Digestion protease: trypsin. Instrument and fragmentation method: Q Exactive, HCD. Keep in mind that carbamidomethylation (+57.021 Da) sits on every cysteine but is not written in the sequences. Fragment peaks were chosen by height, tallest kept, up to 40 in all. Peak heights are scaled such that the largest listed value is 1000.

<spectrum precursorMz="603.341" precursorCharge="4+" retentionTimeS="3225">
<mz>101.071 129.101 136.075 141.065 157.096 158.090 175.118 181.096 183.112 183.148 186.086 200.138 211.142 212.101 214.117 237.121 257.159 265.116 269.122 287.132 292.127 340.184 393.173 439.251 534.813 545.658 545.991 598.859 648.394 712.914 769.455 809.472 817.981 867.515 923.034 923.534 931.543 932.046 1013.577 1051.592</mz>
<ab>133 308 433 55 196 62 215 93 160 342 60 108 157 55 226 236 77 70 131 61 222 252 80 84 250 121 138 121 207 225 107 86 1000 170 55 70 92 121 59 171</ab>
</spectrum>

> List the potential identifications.
VGGATYQVPIEVKPGRANTLALR, 99%

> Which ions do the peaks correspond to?
Q immonium = 101.071; a2 = 129.101; Y immonium = 136.075; b2 = 157.096; y1-NH3 = 158.090; y1 = 175.118; int. PI-CO = 183.148; int. AN = 186.086; int. PI = 211.142; b3 = 214.117; int. TY-CO = 237.121; int. TY = 265.116; int. ANT-H2O = 269.122; int. ANT = 287.132; int. YQ = 292.127; int. PIE = 340.184; int. TYQ = 393.173; int. VPIE = 439.251; y10(2+) = 534.813; y15(3+) = 545.658; y15(3+)+i = 545.991; y11(2+) = 598.859; y12(2+) = 648.394; y13(2+) = 712.914; y14(2+) = 769.455; y15-NH3(2+) = 809.472; y15(2+) = 817.981; y16(2+) = 867.515; y17-NH3(2+) = 923.034; y17-NH3(2+)+i = 923.534; y17(2+) = 931.543; y17(2+)+i = 932.046; y10-NH3 = 1051.592

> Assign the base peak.
m/z 817.981 represents y15(2+), namely the last 15 residues (PIEVKPGRANTLALR), charge 2+.